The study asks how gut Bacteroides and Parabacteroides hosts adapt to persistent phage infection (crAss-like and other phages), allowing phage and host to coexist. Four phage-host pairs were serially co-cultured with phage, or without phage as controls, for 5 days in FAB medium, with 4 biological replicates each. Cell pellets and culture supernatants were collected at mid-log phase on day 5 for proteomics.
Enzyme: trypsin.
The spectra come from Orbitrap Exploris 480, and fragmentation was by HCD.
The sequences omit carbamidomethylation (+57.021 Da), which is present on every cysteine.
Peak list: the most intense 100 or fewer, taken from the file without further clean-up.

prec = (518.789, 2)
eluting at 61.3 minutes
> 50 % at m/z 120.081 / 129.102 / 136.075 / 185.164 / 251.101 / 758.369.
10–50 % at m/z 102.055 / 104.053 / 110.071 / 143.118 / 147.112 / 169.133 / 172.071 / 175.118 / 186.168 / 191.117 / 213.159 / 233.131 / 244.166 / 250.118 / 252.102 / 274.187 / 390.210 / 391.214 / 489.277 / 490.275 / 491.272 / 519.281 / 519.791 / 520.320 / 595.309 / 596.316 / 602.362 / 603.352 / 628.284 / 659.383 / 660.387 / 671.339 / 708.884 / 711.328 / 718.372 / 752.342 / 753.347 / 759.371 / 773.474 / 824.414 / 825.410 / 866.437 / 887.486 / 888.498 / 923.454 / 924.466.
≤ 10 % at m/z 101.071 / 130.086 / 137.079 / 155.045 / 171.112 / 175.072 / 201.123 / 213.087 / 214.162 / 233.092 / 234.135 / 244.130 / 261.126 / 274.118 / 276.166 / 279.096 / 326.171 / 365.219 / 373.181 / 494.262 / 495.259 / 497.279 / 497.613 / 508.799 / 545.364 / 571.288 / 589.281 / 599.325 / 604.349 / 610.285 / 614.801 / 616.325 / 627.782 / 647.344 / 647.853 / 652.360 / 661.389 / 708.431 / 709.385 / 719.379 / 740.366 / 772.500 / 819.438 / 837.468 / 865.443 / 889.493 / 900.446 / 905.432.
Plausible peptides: {"IVLTDFSNK": "confident, 99%"}
Mods: none
Calculated mass: 1035.5601 Da
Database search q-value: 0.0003
Order not fixed by the main ion series: I1-V2, F6-N8
Peak labels: 120.081 imm(F); 129.102 y1-H2O+; 130.086 y1-NH3+; 147.112 y1+; 185.164 a2+; 186.168 a2+ isotope; 213.159 b2+; 214.162 b2+ isotope; 244.130 y2-NH3+; 495.259 y4+; 610.285 y5+; 711.328 y6+; 824.414 y7+; 825.410 y7+ isotope
Probable second peptide in the scan: DYYTEFAK [z=2] - 279.096 b2+; 365.219 y3+; 494.262 y4+; 595.309 y5+; 758.369 y6+